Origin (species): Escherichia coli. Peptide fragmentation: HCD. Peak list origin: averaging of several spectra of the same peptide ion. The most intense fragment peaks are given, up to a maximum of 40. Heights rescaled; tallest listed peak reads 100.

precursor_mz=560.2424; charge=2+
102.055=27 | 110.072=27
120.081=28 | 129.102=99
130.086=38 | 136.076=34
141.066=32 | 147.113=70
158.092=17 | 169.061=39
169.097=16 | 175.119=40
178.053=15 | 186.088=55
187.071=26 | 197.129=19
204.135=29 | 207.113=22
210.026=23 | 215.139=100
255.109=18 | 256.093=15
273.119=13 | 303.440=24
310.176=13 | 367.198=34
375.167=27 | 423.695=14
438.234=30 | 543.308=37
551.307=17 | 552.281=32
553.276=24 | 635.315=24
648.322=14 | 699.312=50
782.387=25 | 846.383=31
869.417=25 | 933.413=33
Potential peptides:
#1 ADSFM[+15.9949]NAGYK - high
Theoretical neutral mass: 1118.4703 Da
Annotated peaks: y1 at 147.113, y2 at 310.176, y3 at 367.198, y4 at 438.234, y5 at 552.281, y6 at 699.312, y7 at 846.383, y7^2+ at 423.695, y8 at 933.413, b2 at 187.071, y1-18 at 129.102, y1-17 at 130.086, y6-64 at 635.315, y7-64 at 782.387, y8-64 at 869.417, b2-18 at 169.061, b3-18 at 256.093, imm(F) at 120.081, imm(Y) at 136.076, y5 isotope at 553.276